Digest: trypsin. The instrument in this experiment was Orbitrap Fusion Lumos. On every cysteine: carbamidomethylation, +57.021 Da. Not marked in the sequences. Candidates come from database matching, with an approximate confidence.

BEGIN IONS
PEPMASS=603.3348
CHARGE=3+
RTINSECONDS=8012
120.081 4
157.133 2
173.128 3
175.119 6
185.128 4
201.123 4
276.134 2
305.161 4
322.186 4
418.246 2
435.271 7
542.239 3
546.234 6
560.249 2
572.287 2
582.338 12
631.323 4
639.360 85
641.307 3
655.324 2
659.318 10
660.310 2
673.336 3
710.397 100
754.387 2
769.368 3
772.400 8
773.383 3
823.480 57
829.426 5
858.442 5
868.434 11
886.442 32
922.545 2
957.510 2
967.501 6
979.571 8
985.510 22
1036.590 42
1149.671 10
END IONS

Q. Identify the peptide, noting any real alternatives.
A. VTGAGCLLGGVIAGFLFR (99%)

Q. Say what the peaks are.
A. imm. F (120.081) | internal IA-CO (157.133) | a2+ (173.128) | y1+ (175.119) | internal IA (185.128) | b2+ (201.123) | internal AGF (276.134) | y2-NH3+ (305.161) | y2+ (322.186) | y3-NH3+ (418.246) | y3+ (435.271) | b6+ (546.234) | y4+ (582.338) | a7+ (631.323) | y5+ (639.360) | b7-H2O+ (641.307) | b7+ (659.318) | y6+ (710.397) | b8-H2O+ (754.387) | b8+ (772.400) | y7+ (823.480) | b9+ (829.426) | b10-H2O+ (868.434) | b10+ (886.442) | y8+ (922.545) | a11+ (957.510) | b11-H2O+ (967.501) | y9+ (979.571) | b11+ (985.510) | y10+ (1036.590) | y11+ (1149.671)

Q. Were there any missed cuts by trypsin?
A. It has none.

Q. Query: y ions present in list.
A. y1, y2, y3, y4, y5, y6, y7, y8, y9, y10 and y11.

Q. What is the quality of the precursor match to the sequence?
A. The expected m/z is 603.3344, making the error +0.6 ppm.